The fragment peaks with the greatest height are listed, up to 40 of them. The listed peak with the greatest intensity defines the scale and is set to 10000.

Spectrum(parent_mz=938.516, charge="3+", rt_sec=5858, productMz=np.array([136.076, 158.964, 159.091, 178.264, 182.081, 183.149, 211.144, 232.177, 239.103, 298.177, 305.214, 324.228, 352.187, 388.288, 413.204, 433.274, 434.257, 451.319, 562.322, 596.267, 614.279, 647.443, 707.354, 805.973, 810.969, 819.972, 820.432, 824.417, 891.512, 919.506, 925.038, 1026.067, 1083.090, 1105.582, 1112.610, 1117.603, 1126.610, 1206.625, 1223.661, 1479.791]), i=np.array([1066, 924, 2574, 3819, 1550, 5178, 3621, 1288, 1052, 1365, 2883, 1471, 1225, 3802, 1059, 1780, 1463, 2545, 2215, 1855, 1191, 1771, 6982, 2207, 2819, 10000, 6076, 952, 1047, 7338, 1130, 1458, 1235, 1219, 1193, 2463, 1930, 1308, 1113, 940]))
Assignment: (tmtpro)-ESADLVWTK(tmtpro)PLSDGGSPILGY [confident]
Modifications: a TMTpro tag on the N-terminus and a TMTpro tag on K9
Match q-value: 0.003
Source protein: Titin (Ttn, A2ASS6)
Location: 19607-19627
Protein's organism: Mus musculus
Cleavage: one end was not made by the enzyme
Interpreted peaks:
182.081 → y1
239.103 → y2
352.187 → y3
562.322 → y5
434.257 → b1
707.354 → b4
820.432 → b5
919.506 → b6
1105.582 → b7
1206.625 → b8
819.972 → b9++
925.038 → b11++
1026.067 → b13++
1083.090 → b15++
1126.610 → b16++
810.969 → b9-H2O++
1117.603 → b16-H2O++
891.512 → a6
183.149 → internal PL-CO
211.144 → internal PL
298.177 → internal PLS
324.228 → internal PIL
413.204 → internal PLSD
136.076 → imm. Y
159.091 → imm. W
305.214 → tag ion

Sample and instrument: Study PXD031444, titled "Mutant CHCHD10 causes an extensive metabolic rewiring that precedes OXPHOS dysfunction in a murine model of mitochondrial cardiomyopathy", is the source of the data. The sample is from Mus musculus. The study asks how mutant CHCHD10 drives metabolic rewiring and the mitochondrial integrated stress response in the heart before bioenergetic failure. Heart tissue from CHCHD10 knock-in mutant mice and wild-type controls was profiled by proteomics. Conditions of this sample: material: heart. The digesting enzyme was trypsin. MS2 spectra: HCD, acquired on Orbitrap Fusion Lumos.